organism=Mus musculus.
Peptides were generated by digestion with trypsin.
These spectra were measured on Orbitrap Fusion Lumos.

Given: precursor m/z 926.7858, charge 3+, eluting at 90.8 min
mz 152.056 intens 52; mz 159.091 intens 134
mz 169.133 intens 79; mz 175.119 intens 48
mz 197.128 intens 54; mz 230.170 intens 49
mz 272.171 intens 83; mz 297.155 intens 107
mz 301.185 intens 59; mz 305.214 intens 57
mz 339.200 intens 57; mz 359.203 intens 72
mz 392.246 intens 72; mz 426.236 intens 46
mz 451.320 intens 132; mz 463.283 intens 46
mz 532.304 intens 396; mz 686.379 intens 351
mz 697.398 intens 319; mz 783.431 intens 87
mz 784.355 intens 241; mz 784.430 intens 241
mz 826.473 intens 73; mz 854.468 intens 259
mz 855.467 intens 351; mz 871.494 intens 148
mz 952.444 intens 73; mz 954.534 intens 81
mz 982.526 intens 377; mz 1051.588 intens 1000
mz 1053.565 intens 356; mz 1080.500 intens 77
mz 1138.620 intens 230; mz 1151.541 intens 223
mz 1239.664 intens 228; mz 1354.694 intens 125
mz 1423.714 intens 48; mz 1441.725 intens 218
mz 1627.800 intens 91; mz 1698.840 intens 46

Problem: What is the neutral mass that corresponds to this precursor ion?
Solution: 2777.336 Da, calculated as (m/z − 1.00728) × 3.

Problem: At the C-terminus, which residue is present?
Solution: Arginine, i.e. R.

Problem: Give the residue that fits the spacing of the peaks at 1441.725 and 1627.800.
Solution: Gap of 186.075 observed, consistent with residue mass 186.079 for tryptophan (W).

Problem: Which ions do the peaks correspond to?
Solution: 175.119 [y1], 272.171 [y2], 359.203 [y3], 697.398 [y6], 784.430 [y7], 855.467 [y8], 954.534 [y9], 1051.588 [y10], 1138.620 [y11], 1239.664 [y12], 1354.694 [y13], 1441.725 [y14], 1627.800 [y15], 1698.840 [y16], 392.246 [b1], 463.283 [b2], 784.355 [b5], 952.444 [b7], 1080.500 [b8], 1151.541 [b9], 1423.714 [y14-H2O], 532.304 [b3-H3PO4], 686.379 [b5-H3PO4], 783.431 [b6-H3PO4], 854.468 [b7-H3PO4], 982.526 [b8-H3PO4], 1053.565 [b9-H3PO4], 169.133 [int PV-CO], 197.128 [int PV], 297.155 [int PAQ], 339.200 [int PLQ], 426.236 [int SPLQ], 159.091 [imm(W)], 305.214 [tag ion]

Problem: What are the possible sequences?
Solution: [TMTpro]-SAS[Phospho]PGPAQAWSDTSPVASPLQSPR (confident)

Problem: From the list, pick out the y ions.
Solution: y1, y2, y3, y6, y7, y8, y9, y10, y11, y12, y13, y14, y15 and y16.

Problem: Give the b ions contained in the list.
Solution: b1, b2, b5, b7, b8 and b9.